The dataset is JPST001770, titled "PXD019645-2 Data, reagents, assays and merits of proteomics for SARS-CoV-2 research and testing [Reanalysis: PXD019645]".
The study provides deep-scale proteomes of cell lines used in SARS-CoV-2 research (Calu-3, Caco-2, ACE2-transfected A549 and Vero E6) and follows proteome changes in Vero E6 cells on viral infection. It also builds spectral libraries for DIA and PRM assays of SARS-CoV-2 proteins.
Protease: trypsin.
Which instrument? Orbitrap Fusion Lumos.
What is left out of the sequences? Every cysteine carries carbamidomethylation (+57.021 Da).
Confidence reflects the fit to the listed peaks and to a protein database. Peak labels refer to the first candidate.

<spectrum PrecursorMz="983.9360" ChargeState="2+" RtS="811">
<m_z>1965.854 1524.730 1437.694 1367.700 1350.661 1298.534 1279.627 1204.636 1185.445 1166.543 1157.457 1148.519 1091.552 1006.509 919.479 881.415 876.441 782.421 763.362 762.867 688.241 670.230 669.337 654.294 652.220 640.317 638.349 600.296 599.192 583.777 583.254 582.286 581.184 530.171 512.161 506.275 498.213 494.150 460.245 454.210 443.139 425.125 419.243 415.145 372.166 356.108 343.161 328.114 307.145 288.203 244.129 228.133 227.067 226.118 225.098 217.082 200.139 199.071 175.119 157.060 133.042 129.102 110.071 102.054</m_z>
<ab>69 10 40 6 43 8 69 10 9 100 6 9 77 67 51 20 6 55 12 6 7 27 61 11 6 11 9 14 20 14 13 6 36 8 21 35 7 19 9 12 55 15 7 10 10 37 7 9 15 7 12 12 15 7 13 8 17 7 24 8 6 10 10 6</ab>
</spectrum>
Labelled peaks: 175.119 y1 +R, 288.203 y2 +I, 419.243 y3 +M, 506.275 y4 +S, 669.337 y5 +Y, 782.421 y6 +L, 919.479 y7 +H, 1006.509 y8 +S, 1166.543 y9 +C, 583.777 y9^2, 1279.627 y10 +L, 640.317 y10^2, 1350.661 y11 +A, 1437.694 y12 +S, 1524.730 y13 +S, 762.867 y13^2, 227.067 b2 +(pyro)-QD, 356.108 b3 +E, 443.139 b4 +S, 530.171 b5 +S, 688.241 b7 +SA, 1185.445 b11, 1298.534 b12 +L, 425.125 b4-H2O, 512.161 b5-H2O, 599.192 b6-H2O, 670.230 b7-H2O, 199.071 a2, 328.114 a3, 415.145 a4, 1157.457 a11, 217.082 ES internal, 225.098 SH internal, 498.213 LCSH internal, 102.054 immonium E, 110.071 immonium H, 133.042 immonium C(cam), 763.362 y13^2+i
Shortlist:
  (pyro)-QDESSSALCSHLYSMIR	99%
Mods: cyclisation to pyroglutamate on the N-terminus
Elemental formula: C81H127N23O30S2
Monoisotopic mass: 1965.8561 Da
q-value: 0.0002